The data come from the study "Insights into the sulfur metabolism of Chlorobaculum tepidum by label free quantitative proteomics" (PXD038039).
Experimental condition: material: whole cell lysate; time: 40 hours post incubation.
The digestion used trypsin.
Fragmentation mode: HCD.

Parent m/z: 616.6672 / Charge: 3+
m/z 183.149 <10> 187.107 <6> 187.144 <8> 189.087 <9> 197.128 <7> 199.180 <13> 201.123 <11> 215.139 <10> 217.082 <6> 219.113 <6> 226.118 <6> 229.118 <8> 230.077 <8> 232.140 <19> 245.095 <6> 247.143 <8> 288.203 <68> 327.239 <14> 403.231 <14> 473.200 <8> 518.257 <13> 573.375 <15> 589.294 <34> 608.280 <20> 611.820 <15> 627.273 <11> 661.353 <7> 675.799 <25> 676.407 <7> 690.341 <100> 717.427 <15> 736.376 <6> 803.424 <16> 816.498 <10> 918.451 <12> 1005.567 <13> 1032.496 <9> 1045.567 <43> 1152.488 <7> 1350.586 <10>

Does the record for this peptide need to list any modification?
No, there is none to report.

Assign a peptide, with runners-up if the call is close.
1. KVVFVGSVNDITADDLR, 0.99

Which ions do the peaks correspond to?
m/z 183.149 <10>[?] 187.107 <6>[int(SV)] 187.144 <8>[int(IT-CO)] 189.087 <9>[?] 197.128 <7>[int(IT-H2O)] 199.180 <13>[?] 201.123 <11>[int(DI-CO)] 215.139 <10>[int(IT)] 217.082 <6>[?] 219.113 <6>[?] 226.118 <6>[?] 229.118 <8>[int(DI)] 230.077 <8>[int(ND)] 232.140 <19>[?] 245.095 <6>[?] 247.143 <8>[int(VF)] 288.203 <68>[y2] 327.239 <14>[b3] 403.231 <14>[y3] 473.200 <8>[?] 518.257 <13>[y4] 573.375 <15>[b5] 589.294 <34>[y5] 608.280 <20>[?] 611.820 <15>[?] 627.273 <11>[?] 661.353 <7>[?] 675.799 <25>[?] 676.407 <7>[?] 690.341 <100>[y6] 717.427 <15>[b7] 736.376 <6>[?] 803.424 <16>[y7] 816.498 <10>[b8] 918.451 <12>[y8] 1005.567 <13>[?] 1032.496 <9>[y9] 1045.567 <43>[b10] 1152.488 <7>[?] 1350.586 <10>[?]

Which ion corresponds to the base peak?
The peak at m/z 690.341 is the ion y6, which here means the last 6 residues (TADDLR), charge 1+.

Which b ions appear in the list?
b3, b5, b7, b8 and b10.